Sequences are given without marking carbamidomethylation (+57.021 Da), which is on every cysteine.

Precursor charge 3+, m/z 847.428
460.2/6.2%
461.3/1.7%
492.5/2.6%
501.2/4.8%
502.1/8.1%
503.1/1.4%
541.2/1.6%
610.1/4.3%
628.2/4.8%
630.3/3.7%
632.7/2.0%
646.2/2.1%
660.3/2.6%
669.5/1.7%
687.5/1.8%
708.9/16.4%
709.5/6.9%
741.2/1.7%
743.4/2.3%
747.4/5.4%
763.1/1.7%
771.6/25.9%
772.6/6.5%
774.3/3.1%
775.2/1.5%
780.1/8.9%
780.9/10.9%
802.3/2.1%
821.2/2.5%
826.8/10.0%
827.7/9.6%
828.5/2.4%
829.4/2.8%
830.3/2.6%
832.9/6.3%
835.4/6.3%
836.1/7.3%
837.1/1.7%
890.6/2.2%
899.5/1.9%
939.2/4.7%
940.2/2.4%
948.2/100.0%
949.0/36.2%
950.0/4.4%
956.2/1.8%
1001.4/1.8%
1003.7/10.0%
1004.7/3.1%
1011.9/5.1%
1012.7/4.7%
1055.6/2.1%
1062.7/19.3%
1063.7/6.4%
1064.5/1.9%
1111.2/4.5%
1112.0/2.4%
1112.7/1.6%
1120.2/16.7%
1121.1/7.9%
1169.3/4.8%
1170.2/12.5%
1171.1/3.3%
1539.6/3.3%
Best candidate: TTVDTQPQQPARTDEELKAQQR
Assignment confidence: 99%
Chemical formula: C104H174N34O40; Intensity explained: 45%; Bond coverage: 9 of 21; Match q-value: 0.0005; Precursor neutral mass: 2539.262 Da
Explained peaks: 502.1 is y4, 503.1 is y4 M+1, 630.3 is y5, 646.2 is b6, 708.9 is y18+++, 771.6 is y13++, 780.1 is y20+++, 948.2 is y16++, 1055.6 is b19++, 1062.7 is y18++, 1120.2 is y19++, 1539.6 is b14

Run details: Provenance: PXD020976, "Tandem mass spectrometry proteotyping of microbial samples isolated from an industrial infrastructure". Microbial isolates from water of two industrial radionuclide storage pools were cultured and identified by tandem mass spectrometry proteotyping (phylopeptidomics). Each isolate proteome was analysed to determine its taxonomy, with no experimental comparison between conditions. Digestion was done with trypsin. The instrument used was LTQ Orbitrap. Low-resolution MS/MS; allow 0.5 m/z on fragment masses.